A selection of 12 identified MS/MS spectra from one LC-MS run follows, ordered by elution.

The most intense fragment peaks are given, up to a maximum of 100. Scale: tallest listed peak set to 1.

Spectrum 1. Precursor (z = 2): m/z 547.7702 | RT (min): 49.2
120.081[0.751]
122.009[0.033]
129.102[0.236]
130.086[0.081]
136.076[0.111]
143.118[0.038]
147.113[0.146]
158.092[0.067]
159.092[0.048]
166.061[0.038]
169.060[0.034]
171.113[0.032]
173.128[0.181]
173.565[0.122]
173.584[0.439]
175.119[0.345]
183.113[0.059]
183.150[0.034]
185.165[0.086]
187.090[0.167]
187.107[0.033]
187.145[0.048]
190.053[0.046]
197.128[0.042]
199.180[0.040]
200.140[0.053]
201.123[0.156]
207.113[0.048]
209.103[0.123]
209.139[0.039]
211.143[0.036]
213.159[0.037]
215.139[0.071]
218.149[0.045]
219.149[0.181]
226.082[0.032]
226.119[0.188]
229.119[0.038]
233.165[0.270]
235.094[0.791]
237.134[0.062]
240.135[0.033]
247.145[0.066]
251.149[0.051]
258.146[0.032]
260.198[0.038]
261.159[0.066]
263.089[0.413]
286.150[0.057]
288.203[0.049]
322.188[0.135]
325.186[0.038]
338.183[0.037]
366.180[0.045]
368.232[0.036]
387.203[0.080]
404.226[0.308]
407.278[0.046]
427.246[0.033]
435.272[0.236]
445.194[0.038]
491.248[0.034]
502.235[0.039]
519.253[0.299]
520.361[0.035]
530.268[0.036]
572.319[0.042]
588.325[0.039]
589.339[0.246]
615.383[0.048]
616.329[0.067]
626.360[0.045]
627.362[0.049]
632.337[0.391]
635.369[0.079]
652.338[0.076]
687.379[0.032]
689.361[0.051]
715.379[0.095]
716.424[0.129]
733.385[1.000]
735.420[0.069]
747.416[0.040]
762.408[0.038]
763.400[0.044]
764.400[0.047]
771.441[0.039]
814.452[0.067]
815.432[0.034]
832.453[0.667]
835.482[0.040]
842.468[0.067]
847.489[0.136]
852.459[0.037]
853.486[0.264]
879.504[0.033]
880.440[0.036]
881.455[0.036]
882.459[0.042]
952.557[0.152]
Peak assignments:
- 122.009: a1
- 158.092: y1-NH3
- 175.119: y1
- 235.094: a2
- 263.089: b2
- 286.150: y2-NH3
- 387.203: y3-NH3
- 404.226: y3
- 445.194: b4-H2O
- 519.253: y4
- 632.337: y5
- 715.379: y6-H2O
- 733.385: y6
- 815.432: y7-NH3
- 832.453: y7
First choice: C[Methylthio]LVTLDTQR (prob. 99%)
Precursor error: -0.1 ppm | Matched intensity: 39%

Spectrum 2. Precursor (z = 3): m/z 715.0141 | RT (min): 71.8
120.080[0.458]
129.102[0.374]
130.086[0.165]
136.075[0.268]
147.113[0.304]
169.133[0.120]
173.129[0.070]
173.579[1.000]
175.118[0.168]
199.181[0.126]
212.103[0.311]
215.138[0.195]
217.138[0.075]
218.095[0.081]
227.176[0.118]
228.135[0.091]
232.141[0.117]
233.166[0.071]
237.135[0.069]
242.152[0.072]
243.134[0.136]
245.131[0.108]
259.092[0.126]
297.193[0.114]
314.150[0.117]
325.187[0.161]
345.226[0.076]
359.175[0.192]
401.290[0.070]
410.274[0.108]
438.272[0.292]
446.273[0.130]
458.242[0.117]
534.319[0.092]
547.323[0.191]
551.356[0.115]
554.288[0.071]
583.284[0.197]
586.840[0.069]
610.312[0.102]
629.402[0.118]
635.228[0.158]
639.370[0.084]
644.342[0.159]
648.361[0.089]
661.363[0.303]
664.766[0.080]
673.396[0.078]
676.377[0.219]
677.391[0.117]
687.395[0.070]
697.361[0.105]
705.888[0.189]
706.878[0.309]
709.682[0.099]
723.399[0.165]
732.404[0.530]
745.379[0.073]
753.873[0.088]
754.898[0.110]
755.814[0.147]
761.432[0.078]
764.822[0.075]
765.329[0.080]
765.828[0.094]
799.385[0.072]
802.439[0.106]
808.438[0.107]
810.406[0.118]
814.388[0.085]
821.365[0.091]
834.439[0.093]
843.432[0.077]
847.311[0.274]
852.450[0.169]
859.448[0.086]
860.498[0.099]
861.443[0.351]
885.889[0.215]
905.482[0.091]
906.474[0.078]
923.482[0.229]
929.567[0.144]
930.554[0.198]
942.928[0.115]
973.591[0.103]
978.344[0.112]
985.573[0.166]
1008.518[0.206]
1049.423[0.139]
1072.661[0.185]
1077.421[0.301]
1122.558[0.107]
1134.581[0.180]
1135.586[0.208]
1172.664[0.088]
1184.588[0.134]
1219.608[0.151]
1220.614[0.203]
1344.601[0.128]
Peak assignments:
- 129.102: y1-H2O
- 130.086: y1-NH3
- 147.113: y1
- 635.228: b5
- 664.766: b11²⁺
- 755.814: b13-H2O²⁺
- 764.822: b13²⁺
- 765.329: b13²⁺ 13C
- 765.828: b13²⁺ 13C2
- 821.365: b14²⁺
- 847.311: b7
- 885.889: b15²⁺
- 929.567: y8
- 978.344: b8
- 1049.423: a9
- 1077.421: b9
First choice: C[Methylthio]DVRDPDMVHNTVLELIK (prob. 90%)
Precursor error: -3.1 ppm | Matched intensity: 18%
Likely also present: PGGLLLGDEAPNFEANTTIGR [z=3] - y1 175.118, b3 212.103, y2 232.141, b4 325.187, y3 345.226, b5 438.272, y4 446.273, y5 547.323, b6 551.356, y6 661.363, y7 732.404, b9 852.450, y8 861.443, b10 923.482, y9 1008.518, y10 1122.558, b12 1134.581, y11 1219.608

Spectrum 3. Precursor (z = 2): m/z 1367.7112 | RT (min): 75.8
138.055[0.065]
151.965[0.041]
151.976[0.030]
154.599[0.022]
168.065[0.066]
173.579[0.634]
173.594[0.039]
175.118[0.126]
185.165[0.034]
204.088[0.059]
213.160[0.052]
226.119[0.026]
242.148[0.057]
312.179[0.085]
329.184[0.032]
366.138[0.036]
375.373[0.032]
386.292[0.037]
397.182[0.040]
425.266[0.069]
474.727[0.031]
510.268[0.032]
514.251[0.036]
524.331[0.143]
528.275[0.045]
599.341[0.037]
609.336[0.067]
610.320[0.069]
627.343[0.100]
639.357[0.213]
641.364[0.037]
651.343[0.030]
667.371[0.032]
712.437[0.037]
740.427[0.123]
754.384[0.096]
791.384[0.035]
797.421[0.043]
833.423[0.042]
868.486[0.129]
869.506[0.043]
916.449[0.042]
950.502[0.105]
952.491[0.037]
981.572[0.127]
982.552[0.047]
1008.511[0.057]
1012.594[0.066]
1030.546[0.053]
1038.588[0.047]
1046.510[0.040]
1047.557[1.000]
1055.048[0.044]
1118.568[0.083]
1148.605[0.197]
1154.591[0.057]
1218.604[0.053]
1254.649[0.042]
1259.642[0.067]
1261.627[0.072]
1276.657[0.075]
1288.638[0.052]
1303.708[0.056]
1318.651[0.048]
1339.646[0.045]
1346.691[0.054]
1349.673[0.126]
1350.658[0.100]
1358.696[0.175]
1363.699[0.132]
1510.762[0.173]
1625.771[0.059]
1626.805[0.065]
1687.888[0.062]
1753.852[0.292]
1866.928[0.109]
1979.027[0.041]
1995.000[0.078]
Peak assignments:
- 175.118: y1
- 185.165: a2
- 213.160: b2
- 242.148: int LQ
- 312.179: y2
- 329.184: int LSQ
- 425.266: y3
- 524.331: y4
- 609.336: b7-H2O
- 610.320: b7-NH3
- 627.343: b7
- 639.357: y5
- 712.437: a8
- 740.427: b8
- 754.384: y6
- 868.486: b9
- 950.502: y8
- 981.572: b10
- 1030.546: y9-NH3
- 1038.588: b11
- 1047.557: y9
- 1118.568: y21²⁺
- 1148.605: y10
- 1259.642: y11-NH3
- 1261.627: y24²⁺
- 1276.657: y11
- 1346.691: y12-NH3
- 1358.696: parent-H2O²⁺
- 1363.699: y12
- 1510.762: y13
- 1625.771: y14
- 1687.888: b17
- 1753.852: y16
- 1866.928: y17
- 1995.000: y18
First choice: VLSQAGALQLGADFSQTPPVDDVLHR (prob. 99%)
Precursor error: -0.3 ppm | Matched intensity: 63%

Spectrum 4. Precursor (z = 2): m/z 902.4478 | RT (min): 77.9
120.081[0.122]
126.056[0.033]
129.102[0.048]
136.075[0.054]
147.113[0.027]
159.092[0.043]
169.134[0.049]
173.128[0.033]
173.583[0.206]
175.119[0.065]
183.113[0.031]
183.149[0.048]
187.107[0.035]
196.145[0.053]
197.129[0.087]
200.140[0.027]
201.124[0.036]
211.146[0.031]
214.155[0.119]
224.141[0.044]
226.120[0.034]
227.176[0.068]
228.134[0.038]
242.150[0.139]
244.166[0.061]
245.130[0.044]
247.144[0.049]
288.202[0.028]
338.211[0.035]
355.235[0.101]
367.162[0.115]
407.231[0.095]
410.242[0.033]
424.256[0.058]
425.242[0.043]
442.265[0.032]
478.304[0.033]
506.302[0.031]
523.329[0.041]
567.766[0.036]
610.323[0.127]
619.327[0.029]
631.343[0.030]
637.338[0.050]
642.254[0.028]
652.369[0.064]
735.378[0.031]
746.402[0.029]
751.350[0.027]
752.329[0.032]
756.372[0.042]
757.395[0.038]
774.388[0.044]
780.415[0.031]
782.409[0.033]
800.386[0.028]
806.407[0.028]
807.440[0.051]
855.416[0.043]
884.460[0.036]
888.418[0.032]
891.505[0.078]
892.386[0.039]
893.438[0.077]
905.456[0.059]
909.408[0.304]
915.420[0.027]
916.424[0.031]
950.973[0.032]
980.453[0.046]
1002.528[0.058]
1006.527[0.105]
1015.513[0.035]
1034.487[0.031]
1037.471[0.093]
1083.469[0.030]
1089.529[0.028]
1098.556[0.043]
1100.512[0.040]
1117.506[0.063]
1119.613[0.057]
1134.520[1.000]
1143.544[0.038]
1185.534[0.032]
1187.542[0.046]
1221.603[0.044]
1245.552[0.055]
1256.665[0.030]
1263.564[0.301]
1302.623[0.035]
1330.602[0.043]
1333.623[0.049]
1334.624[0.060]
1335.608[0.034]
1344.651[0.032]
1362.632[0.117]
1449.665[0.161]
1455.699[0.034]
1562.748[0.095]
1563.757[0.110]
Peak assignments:
- 120.081: imm(F)
- 173.128: int LS-CO
- 175.119: y1
- 183.113: int LS-H2O
- 187.107: int SV
- 201.124: int LS
- 214.155: a2
- 224.141: b2-H2O
- 226.120: int PGA
- 227.176: int LL
- 228.134: int GLG
- 242.150: b2
- 338.211: b3-NH3
- 355.235: b3
- 424.256: b4-H2O
- 425.242: b4-NH3
- 442.265: b4
- 523.329: b5-H2O
- 567.766: y11²⁺
- 642.254: y5
- 652.369: b6-H2O
- 892.386: y8-NH3
- 893.438: parent-H2O²⁺
- 909.408: y8
- 980.453: y9
- 1037.471: y10
- 1134.520: y11
- 1245.552: y12-H2O
- 1263.564: y12
- 1362.632: y13
- 1449.665: y14
- 1562.748: y15
- 1563.757: y15 13C
First choice: QLLSVEPGAPGLGNC[Methylthio]FR (prob. 99%)
Precursor error: +0.2 ppm | Matched intensity: 53%

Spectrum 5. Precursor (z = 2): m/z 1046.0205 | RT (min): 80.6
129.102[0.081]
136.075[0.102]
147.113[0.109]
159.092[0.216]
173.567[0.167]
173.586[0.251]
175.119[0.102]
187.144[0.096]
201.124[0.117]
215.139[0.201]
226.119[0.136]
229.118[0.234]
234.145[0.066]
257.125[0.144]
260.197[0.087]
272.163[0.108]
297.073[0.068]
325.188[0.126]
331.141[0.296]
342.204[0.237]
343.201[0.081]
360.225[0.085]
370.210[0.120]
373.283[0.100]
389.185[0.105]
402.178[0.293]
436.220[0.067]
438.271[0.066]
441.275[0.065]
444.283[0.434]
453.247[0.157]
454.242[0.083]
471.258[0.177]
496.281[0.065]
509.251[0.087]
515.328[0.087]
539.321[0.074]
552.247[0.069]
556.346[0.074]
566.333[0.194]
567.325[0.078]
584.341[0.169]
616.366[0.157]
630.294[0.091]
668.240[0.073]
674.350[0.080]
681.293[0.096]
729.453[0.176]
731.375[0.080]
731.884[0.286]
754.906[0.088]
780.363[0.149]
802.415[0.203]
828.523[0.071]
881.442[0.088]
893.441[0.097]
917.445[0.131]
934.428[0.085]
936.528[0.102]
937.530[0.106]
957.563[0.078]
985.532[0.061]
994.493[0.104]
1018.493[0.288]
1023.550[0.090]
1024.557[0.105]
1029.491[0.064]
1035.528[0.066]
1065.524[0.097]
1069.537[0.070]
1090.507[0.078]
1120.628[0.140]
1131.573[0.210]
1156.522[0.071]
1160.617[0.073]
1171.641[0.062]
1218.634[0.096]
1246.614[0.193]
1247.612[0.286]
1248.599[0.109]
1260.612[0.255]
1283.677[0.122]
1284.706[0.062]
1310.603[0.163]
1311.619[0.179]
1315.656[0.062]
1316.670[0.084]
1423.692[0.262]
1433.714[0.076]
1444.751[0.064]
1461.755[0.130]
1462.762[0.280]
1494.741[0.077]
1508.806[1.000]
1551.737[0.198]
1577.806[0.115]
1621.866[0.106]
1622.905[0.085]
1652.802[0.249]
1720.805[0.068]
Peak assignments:
- 129.102: y1-H2O
- 136.075: imm(Y)
- 147.113: y1
- 159.092: imm(W)
- 260.197: y2
- 331.141: b3
- 373.283: y3
- 402.178: b4
- 630.294: b6
- 674.350: y12-NH3²⁺
- 731.375: y13²⁺
- 936.528: y8
- 937.530: y8 13C
- 1023.550: y9
- 1024.557: y9 13C
- 1160.617: y10
- 1444.751: y13-NH3
- 1461.755: y13
First choice: SGWAIDPFGHSPTMAYLLK (prob. 90%)
Precursor error: -1.5 ppm | Matched intensity: 16%
Likely also present: TLGAQLPQYYEVLTAPISK [z=2] - b2 215.139, y2 234.145, b3 272.163, b4 343.201, y4 444.283, b5 471.258, b6 584.341, y6 616.366, y7 729.453, y8 828.523, y9 957.563, y10 1120.628, y13 1508.806

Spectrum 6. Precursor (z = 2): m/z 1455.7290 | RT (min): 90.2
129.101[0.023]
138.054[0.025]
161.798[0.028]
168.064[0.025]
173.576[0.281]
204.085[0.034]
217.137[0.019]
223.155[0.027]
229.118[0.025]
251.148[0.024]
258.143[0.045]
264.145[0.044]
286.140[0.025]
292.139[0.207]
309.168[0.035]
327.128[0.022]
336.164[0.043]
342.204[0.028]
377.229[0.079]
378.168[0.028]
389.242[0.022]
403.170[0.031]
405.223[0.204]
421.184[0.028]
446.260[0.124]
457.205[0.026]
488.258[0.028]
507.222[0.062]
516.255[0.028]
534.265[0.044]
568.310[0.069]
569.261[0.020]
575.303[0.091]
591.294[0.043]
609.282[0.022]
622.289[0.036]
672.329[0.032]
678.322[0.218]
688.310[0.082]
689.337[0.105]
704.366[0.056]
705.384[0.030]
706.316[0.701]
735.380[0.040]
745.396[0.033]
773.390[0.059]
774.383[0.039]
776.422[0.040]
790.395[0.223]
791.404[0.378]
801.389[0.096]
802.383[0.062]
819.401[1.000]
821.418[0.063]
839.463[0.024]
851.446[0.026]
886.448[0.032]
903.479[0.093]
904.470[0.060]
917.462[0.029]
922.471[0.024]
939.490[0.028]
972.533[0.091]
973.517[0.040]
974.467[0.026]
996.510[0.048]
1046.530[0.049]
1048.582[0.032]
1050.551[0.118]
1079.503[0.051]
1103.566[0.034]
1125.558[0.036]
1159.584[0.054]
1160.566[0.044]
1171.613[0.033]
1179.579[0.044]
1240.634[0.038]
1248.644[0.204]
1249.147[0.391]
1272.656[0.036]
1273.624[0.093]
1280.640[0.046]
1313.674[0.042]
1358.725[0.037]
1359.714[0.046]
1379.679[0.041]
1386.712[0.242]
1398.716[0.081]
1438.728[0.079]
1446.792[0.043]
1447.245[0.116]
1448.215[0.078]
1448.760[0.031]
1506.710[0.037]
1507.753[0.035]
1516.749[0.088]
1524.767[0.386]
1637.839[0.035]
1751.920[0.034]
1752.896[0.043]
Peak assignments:
- 129.101: y1-H2O
- 258.143: a3
- 286.140: b3
- 292.139: int PGH
- 378.168: int FTE
- 389.242: y3
- 405.223: int PGHI
- 421.184: int EPGH
- 446.260: y4
- 568.310: int PGSVNI
- 569.261: b6
- 575.303: y5
- 622.289: int PFTEF
- 672.329: y6-NH3
- 678.322: a7
- 688.310: b7-H2O
- 689.337: y6
- 706.316: b7
- 790.395: y7
- 791.404: a8
- 801.389: b8-H2O
- 819.401: b8
- 886.448: y8-NH3
- 903.479: y8
- 917.462: y16-NH3²⁺
- 1046.530: y19²⁺
- 1050.551: y9
- 1159.584: b12
- 1171.613: y21²⁺
- 1179.579: y10
- 1248.644: y23²⁺
- 1249.147: y23²⁺ 13C
- 1273.624: b13
- 1280.640: y11
- 1386.712: b14
- 1447.245: parent-NH3²⁺
- 1507.753: y13-NH3
- 1524.767: y13
- 1637.839: y14
- 1751.920: y15
First choice: DGIEPGHIPGSVNIPFTEFLTNEGLEK (prob. 99%)
Precursor error: -0.4 ppm | Matched intensity: 68%

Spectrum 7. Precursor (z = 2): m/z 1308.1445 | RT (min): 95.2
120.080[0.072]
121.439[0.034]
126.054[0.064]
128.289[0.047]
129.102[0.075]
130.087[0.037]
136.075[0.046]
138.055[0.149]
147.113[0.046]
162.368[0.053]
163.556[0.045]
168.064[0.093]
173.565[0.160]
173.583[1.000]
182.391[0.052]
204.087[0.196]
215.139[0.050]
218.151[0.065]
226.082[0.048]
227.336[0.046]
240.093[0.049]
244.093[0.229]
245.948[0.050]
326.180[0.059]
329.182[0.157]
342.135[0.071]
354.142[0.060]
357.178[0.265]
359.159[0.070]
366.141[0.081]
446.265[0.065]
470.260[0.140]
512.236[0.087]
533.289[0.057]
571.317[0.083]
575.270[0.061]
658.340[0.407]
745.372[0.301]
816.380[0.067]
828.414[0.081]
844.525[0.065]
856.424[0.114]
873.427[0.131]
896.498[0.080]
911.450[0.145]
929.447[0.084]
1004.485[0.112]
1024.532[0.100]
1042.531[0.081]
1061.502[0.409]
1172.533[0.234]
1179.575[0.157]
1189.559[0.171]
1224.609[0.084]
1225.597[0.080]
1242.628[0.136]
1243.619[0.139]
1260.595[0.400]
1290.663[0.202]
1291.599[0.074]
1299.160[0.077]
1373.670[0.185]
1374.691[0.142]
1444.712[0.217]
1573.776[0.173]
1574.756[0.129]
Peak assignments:
- 129.102: y1-H2O
- 130.087: y1-NH3
- 147.113: y1
- 215.139: int IT
- 218.151: y2
- 226.082: b3-H2O
- 244.093: b3
- 329.182: a4
- 357.178: b4
- 359.159: int TQE
- 446.265: y4
- 470.260: b5
- 512.236: int PDEVA
- 571.317: b6
- 658.340: y6
- 745.372: y7
- 828.414: b8
- 873.427: y8
- 911.450: b9-H2O
- 929.447: b9
- 1004.485: y9
- 1024.532: b10-H2O
- 1042.531: b10
- 1061.502: y10
- 1172.533: y11-NH3
- 1189.559: y11
- 1224.609: b12-H2O
- 1225.597: b12-NH3
- 1242.628: b12
- 1260.595: y12
- 1299.160: parent-H2O²⁺
- 1373.670: y13
- 1444.712: y14
- 1573.776: y15
First choice: DAGIITQETLEALAQGMQSPDEVAK (prob. 99%)
Precursor error: -2.0 ppm | Matched intensity: 58%

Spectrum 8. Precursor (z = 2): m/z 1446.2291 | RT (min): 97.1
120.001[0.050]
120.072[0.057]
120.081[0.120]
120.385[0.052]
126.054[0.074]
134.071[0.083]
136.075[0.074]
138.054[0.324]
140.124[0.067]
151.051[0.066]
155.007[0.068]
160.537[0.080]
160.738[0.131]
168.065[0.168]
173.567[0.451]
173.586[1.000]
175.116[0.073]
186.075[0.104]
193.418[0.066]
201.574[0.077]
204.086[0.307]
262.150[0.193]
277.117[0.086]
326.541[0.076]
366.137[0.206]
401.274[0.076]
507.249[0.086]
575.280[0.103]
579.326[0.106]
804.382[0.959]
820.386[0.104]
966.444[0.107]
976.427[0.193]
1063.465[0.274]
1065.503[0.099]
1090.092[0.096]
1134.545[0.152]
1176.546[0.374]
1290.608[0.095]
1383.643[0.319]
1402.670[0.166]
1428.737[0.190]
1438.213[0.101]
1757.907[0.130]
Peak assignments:
- 120.081: imm(F)
- 136.075: imm(Y)
- 175.116: y1
- 262.150: y2
- 277.117: b2
- 575.280: b5
- 804.382: y8
- 976.427: y10
- 1063.465: y11
- 1134.545: b10
- 1176.546: y12
- 1757.907: y17
First choice: FEINAYDPAIVQQLILSGDPSSGVDSR (prob. 90%)
Precursor error: +3.0 ppm | Matched intensity: 35%

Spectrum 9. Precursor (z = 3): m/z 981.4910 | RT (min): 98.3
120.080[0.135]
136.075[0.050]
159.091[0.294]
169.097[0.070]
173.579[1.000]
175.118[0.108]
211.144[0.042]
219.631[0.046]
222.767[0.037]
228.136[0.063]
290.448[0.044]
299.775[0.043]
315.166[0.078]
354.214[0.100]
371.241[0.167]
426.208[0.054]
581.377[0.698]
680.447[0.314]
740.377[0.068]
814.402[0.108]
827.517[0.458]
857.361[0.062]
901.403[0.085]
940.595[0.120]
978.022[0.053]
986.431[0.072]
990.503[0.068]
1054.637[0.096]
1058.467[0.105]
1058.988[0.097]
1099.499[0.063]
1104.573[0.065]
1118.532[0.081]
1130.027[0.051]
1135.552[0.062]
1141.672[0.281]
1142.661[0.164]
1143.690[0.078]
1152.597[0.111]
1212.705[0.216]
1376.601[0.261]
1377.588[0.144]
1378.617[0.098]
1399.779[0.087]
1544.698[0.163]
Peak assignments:
- 120.080: imm(F)
- 159.091: imm(W)
- 169.097: b2
- 175.118: y1
- 211.144: int PL
- 228.136: a3
- 315.166: int SNL
- 354.214: y3-NH3
- 371.241: y3
- 581.377: y5
- 680.447: y6
- 827.517: y7
- 857.361: b10
- 940.595: y8
- 986.431: b11-H2O
- 1054.637: y9
- 1099.499: b12-H2O
- 1141.672: y10
- 1212.705: y11
- 1376.601: b15
- 1544.698: b17
First choice: APSDSGPGTSFLGSDPAWASNLFVPLPVR (prob. 90%)
Precursor error: -3.3 ppm | Matched intensity: 58%

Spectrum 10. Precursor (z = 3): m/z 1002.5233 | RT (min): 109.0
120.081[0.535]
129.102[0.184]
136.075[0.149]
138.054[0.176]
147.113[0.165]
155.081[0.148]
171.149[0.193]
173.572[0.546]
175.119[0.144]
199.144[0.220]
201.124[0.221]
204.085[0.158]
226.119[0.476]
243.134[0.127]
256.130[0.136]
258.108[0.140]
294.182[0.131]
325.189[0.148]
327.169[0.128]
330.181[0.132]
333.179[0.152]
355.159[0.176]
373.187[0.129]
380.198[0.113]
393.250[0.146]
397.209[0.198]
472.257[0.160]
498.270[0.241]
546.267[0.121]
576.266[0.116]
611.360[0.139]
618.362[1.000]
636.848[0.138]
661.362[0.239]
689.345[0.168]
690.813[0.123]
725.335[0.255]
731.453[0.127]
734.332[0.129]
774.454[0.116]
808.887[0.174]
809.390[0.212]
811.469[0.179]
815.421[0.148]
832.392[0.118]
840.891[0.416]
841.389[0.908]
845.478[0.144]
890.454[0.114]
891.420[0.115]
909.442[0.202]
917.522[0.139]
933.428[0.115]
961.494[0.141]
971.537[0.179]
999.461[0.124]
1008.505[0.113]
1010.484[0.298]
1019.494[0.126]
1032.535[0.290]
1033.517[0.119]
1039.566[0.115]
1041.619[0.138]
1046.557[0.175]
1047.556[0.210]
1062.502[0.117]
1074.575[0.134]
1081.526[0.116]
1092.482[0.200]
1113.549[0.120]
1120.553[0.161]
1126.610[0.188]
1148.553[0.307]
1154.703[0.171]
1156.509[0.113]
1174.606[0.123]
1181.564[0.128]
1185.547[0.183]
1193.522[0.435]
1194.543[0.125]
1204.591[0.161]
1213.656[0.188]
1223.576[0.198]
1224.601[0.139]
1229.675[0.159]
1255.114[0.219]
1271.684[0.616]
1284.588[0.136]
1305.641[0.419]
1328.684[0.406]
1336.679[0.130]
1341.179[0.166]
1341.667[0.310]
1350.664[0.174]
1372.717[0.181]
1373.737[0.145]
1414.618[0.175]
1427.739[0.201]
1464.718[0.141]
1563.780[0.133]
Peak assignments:
- 120.081: imm(F)
- 129.102: y1-H2O
- 147.113: y1
- 171.149: a2
- 199.144: b2
- 393.250: y3
- 618.362: y6
- 731.453: y7
- 917.522: y8
- 1046.557: y9
- 1047.556: y9 13C
- 1113.549: b11-H2O
- 1174.606: y10
- 1229.675: y22²⁺
- 1271.684: y11
- 1372.717: y12
First choice: VVLSC[Methylthio]ASPQVTFLELTPQEWLPGAFVK (prob. 90%)
Precursor error: +1.3 ppm | Matched intensity: 21%

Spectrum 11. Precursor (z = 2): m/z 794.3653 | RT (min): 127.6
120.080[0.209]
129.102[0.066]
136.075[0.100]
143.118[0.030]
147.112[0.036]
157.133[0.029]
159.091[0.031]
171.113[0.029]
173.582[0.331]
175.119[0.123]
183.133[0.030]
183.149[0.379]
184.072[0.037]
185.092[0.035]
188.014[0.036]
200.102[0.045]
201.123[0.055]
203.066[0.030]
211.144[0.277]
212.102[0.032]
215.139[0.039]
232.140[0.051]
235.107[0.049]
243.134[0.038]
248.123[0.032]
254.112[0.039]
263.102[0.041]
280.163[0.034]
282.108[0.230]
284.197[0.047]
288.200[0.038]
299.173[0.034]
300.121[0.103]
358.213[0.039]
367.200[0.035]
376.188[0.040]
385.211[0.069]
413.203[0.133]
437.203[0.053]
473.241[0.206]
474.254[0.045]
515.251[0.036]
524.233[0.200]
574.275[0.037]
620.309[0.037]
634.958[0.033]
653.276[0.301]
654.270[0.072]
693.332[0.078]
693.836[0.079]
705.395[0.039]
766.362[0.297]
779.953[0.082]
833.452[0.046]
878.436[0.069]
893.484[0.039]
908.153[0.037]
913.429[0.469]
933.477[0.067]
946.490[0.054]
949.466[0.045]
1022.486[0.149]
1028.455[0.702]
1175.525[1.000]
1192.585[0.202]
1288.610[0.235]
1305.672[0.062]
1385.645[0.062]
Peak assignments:
- 120.080: imm(F)
- 175.119: y1
- 183.149: int PL-CO
- 185.092: int SP
- 203.066: b2
- 211.144: int PL
- 215.139: int IE-CO
- 235.107: int FD-CO
- 243.134: int IE
- 263.102: int FD
- 282.108: b3-H2O
- 288.200: y2
- 300.121: b3
- 358.213: int PLF
- 376.188: int LFD
- 385.211: a4
- 413.203: b4
- 437.203: y3
- 473.241: int PLFD
- 524.233: y4
- 620.309: int PLFDF
- 653.276: y5
- 693.332: y11²⁺
- 693.836: y11²⁺ 13C
- 766.362: y6
- 913.429: y7
- 1028.455: y8
- 1175.525: y9
- 1288.610: y10
- 1385.645: y11
First choice: DSPLFDFIESC[Methylthio]LR (prob. 99%)
Precursor error: +3.2 ppm | Matched intensity: 71%

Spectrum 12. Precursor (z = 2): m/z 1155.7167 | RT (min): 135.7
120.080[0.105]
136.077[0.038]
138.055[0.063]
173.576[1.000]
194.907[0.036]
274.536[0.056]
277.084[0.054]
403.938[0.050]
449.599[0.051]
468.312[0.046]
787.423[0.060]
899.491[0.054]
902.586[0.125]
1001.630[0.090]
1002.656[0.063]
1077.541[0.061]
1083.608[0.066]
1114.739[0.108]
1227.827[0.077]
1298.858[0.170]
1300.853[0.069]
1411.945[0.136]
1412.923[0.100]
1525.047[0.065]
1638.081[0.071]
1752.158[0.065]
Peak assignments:
- 120.080: imm(F)
- 277.084: b2
- 899.491: b8
- 902.586: y8
- 1083.608: b10
- 1114.739: y10
- 1227.827: y11
- 1298.858: y12
- 1411.945: y13
- 1525.047: y14
- 1638.081: y15
First choice: M[Oxidation]EPSVLLLLALLVGFLLLLAR (prob. 90%)
Precursor error: +1.2 ppm | Matched intensity: 36%

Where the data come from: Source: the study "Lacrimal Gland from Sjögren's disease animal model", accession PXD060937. The sample is from Mus musculus. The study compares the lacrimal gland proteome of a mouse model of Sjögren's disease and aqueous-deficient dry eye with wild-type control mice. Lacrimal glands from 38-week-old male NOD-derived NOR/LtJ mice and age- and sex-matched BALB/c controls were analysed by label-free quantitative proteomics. Sample details: material: lacrimal gland; strain: BALB/c; health: healthy control; time: 38 weeks of age; extract: urea lysate, S-Trap tryptic digest. Peptides were produced with trypsin as the protease. How were the spectra acquired? On Orbitrap Fusion ETD, using HCD.